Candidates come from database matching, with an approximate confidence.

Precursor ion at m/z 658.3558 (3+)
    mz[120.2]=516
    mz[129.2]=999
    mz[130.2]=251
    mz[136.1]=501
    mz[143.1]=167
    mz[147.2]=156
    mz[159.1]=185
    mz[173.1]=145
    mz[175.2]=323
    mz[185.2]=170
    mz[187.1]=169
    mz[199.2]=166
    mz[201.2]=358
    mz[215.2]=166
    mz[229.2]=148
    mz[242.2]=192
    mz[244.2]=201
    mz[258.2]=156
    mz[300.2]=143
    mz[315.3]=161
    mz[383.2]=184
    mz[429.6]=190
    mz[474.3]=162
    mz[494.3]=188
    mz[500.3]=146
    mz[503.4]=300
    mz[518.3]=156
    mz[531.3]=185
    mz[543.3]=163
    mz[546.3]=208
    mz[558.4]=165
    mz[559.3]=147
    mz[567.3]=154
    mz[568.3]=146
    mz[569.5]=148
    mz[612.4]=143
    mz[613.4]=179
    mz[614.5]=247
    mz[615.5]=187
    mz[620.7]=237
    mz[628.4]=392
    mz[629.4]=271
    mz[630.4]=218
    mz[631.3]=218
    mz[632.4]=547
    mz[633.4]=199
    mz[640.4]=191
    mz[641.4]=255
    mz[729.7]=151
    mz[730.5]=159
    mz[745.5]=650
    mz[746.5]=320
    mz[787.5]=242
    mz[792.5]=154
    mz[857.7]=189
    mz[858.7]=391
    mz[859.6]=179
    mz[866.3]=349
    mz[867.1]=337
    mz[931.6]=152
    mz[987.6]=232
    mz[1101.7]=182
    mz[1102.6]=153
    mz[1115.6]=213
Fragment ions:
| m/z | ion |
|---|---|
| 175.2 | y1 +R |
| 503.4 | y4 +SLK |
| 632.4 | y5 +E |
| 745.5 | y6 +L |
| 858.7 | y7 +L |
| 987.6 | y8 +E |
| 730.5 | y12++ |
| 787.5 | y13++ +N |
| 866.3 | y15++ +GT |
| 242.2 | b2 +LK |
| 315.3 | b6++ |
| 1115.6 | b10 |
| 558.4 | b10++ |
| 633.4 | y5 iso1 |
| 746.5 | y6 iso1 |
| 859.6 | y7 iso1 |
Candidate: LKGTNDELN(deam)ELLESLKR
Reliability: 65%
Could also be: LKGTN(deam)DELNELLESLKR, probability 30%
Positional isomers that this scan does not fully resolve.
Measured neutral mass: 1972.046 Da

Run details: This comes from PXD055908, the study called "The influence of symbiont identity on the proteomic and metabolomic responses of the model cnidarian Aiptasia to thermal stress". Organism(s): Exaiptasia diaphana. Sample details: material: host tissue fraction (symbionts removed). The sample was digested using trypsin. Instrument: Orbitrap Fusion Lumos; fragmentation: HCD. Fragments were measured at unit resolution, so match them within 0.5 m/z.